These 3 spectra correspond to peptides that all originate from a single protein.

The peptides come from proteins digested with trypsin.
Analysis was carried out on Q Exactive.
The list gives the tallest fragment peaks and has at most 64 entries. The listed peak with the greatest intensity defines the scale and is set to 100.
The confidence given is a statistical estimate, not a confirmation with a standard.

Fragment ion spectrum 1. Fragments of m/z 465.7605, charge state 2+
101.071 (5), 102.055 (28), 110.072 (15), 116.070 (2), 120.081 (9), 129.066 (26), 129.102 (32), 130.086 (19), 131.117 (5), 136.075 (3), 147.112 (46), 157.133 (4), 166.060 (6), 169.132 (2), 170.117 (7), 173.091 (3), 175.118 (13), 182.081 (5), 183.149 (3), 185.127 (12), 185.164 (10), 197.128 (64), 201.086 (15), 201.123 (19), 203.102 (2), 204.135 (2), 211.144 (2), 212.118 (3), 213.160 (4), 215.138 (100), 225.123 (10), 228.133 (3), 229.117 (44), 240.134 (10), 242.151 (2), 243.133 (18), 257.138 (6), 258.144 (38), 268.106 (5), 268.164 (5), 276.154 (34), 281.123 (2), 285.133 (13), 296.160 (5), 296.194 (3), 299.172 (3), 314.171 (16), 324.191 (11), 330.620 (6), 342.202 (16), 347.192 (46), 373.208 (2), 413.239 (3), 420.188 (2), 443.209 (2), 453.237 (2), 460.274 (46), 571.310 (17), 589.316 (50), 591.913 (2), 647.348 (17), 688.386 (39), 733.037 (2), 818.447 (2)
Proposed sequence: EIVELAEK
Estimated confidence: 0.99
Also possible: none close
Peak annotations: 215.138 is a2 | 589.316 is y5 | 147.112 is y1 | 460.274 is y4 | 347.192 is y3 | 229.117 is internal-VE | 688.386 is y6 | 258.144 is y2-H2O | 276.154 is y2 | 129.102 is y1-H2O | 102.055 is a1 | 130.086 is y1-NH3 | 201.123 is internal-VE-CO | 243.133 is b2 | 571.310 is y5-H2O | 342.202 is b3 | 314.171 is internal-ELA | 201.086 is internal-AE | 185.127 is internal-LA | 324.191 is b3-H2O | 185.164 is internal-IV-CO | 225.123 is b2-H2O | 296.160 is internal-ELA-H2O | 213.160 is internal-IV | 157.133 is internal-LA-CO | 413.239 is internal-VELA | 173.091 is internal-AE-CO | 453.237 is b4-H2O | 443.209 is internal-ELAE

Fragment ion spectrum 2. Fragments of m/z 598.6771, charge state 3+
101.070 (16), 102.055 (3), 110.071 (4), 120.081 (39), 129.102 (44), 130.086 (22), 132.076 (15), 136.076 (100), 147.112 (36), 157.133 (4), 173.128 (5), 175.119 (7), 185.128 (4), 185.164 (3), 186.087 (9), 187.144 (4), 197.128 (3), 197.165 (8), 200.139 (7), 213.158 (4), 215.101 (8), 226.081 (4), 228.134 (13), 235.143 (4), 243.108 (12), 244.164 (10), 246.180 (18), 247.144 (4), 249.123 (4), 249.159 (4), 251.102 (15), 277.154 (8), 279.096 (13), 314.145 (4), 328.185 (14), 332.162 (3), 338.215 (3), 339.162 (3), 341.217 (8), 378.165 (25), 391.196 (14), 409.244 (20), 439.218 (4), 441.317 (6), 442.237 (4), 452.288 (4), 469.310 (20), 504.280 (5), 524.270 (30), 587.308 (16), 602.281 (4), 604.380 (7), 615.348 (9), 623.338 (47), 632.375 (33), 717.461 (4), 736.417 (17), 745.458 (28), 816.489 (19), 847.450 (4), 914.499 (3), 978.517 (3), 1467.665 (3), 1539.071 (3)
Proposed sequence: KLNLYLANQLVDYVK
Estimated confidence: 0.99
Also possible: none close
Peak annotations: 136.076 is imm(Y) | 623.338 is y5 | 129.102 is y1-H2O | 147.112 is y1 | 632.375 is b5 | 524.270 is y4 | 745.458 is b6 | 378.165 is internal-VDY | 130.086 is y1-NH3 | 469.310 is b4 | 409.244 is y3 | 816.489 is b7 | 246.180 is y2 | 736.417 is y6 | 101.070 is imm(Q) | 251.102 is internal-DY-CO | 391.196 is internal-NLY | 328.185 is internal-LVD | 279.096 is internal-DY | 228.134 is internal-LN | 243.108 is internal-NQ | 615.348 is b5-NH3 | 186.087 is internal-AN | 215.101 is internal-VD | 277.154 is internal-LY | 341.217 is internal-LNL | 604.380 is a5 | 200.139 is internal-LN-CO | 441.317 is a4 | 504.280 is internal-LNLY | 314.145 is internal-ANQ | 157.133 is internal-LA-CO | 717.461 is a6 | 847.450 is y7-NH3 | 213.158 is internal-LV | 452.288 is b4-NH3 | 249.159 is internal-LY-CO | 185.128 is internal-LA | 978.517 is y8 | 185.164 is internal-LV-CO | 338.215 is b3-H2O

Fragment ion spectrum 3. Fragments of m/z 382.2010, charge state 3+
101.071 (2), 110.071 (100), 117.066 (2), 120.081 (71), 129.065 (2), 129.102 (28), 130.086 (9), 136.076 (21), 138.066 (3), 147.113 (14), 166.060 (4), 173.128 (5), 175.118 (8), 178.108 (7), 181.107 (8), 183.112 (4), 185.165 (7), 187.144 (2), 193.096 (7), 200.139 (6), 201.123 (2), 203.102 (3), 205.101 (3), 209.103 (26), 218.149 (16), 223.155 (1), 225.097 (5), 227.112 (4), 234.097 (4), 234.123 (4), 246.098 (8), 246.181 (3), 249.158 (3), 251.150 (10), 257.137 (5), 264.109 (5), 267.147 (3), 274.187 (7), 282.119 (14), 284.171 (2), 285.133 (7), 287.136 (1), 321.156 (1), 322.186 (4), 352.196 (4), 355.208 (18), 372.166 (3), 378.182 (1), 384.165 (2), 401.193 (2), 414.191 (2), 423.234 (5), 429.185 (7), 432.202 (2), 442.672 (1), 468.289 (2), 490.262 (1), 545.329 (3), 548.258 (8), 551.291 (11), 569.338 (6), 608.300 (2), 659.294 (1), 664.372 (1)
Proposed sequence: GSHFFTLHAK
Estimated confidence: 0.99
Also possible: none close
Peak annotations: 110.071 is imm(H) | 120.081 is imm(F) | 129.102 is y1-H2O | 209.103 is internal-HA | 355.208 is y3 | 218.149 is y2 | 282.119 is b3 | 147.113 is y1 | 251.150 is internal-LH | 130.086 is y1-NH3 | 181.107 is internal-HA-CO | 178.108 is y3(2+) | 285.133 is internal-HF | 429.185 is b4 | 569.338 is y5 | 200.139 is y2-H2O | 225.097 is internal-SH | 257.137 is internal-HF-CO | 264.109 is b3-H2O | 423.234 is y7-H2O(2+) | 322.186 is internal-LHA | 352.196 is internal-TLH | 372.166 is internal-SHF | 468.289 is y4 | 401.193 is a4 | 201.123 is y2-NH3 | 432.202 is internal-HFF | 117.066 is a2 | 223.155 is internal-LH-CO | 659.294 is b6-H2O

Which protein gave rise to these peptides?
Ferritin/DPS domain-containing protein (HMPREF9195_00594, A0AA87NTL7, Treponema medium).

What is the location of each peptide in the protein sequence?
KLNLYLANQLVDYVK (8-22), GSHFFTLHAK (32-41), EIVELAEK (110-117).

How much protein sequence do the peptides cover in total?
23% of the protein: 33 of 146 residues.